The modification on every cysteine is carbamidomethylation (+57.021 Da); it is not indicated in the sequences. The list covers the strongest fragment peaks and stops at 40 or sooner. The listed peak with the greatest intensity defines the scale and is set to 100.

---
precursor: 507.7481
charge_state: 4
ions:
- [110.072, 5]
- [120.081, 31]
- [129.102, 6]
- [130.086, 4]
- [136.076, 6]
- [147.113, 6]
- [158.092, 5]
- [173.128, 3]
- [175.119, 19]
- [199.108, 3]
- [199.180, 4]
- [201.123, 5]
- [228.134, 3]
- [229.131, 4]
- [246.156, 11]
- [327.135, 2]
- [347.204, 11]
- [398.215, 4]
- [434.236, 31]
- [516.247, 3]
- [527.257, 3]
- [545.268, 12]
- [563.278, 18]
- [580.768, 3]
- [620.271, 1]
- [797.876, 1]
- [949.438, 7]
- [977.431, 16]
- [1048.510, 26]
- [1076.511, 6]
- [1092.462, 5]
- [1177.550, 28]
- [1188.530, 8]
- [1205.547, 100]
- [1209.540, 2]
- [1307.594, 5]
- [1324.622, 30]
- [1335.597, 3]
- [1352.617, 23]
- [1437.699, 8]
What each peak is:
* 120.08 = immonium F
* 158.09 = y1-NH3
* 175.12 = y1
* 228.13 = b2
* 229.13 = y2-NH3
* 246.16 = y2
* 347.20 = y3
* 434.24 = y4
* 545.27 = y5-H2O
* 563.28 = y5
* 949.44 = y16-NH3++
* 977.43 = b8
* 1048.51 = a9
* 1076.51 = b9
* 1177.55 = a10
* 1188.53 = b10-NH3
* 1205.55 = b10
* 1324.62 = a11
* 1335.60 = b11-NH3
* 1352.62 = b11
Assignment: INNEVLQQVEFLESTAR with a calcium ion in place of two protons (+37.947 Da) (unlocalised)
Reliability: 0.90
Runners-up: none
Measured neutral mass: 2026.963 Da

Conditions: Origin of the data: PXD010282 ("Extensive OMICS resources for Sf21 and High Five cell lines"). The study's record names Spodoptera frugiperda and Trichoplusia ni. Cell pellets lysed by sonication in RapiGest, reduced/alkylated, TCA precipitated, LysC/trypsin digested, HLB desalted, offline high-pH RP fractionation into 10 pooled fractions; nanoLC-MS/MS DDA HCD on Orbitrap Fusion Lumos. Recorded for this sample: strain: Sf21; material: cells; extract: tryptic peptides, high pH reversed-phase prefractionated; method: MaxQuant Andromeda peak list, HCD FTMS. Digestion protease: trypsin. Multiply charged fragments may be listed at their singly charged m/z, since the data were charge-deconvoluted.